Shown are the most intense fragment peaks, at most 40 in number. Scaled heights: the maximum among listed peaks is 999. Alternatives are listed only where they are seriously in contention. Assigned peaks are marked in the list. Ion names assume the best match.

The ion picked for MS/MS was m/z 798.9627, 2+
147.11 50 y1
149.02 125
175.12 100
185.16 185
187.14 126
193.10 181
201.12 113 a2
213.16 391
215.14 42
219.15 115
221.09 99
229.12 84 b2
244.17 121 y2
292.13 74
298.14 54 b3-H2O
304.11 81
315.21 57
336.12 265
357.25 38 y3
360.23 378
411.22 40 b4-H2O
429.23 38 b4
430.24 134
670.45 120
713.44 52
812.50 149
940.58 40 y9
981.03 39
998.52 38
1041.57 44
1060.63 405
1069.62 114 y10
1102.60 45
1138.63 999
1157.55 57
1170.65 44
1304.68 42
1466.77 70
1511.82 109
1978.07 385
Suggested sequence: EVSLVELALATNIPK - probable
Monoisotopic mass: 1595.9134 Da
Mass error: -1.6 ppm
Intensity explained: 12%
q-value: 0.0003
Species: Mus musculus
Residues the ladder does not order: E1-V2, S3-L4, L7-N12

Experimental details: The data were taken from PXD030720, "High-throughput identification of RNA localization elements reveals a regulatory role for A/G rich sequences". The analysed material came from Mus musculus. Experimental condition: material: RNA pull-down eluate from differentiated neuronal cell lysate; extract: desthiobiotinylated RNA affinity purification. Digestion was done with trypsin. Instrument of acquisition: Q Exactive HF. Processing: isotope clusters collapsed and converted to charge 1; other peaks left as measured.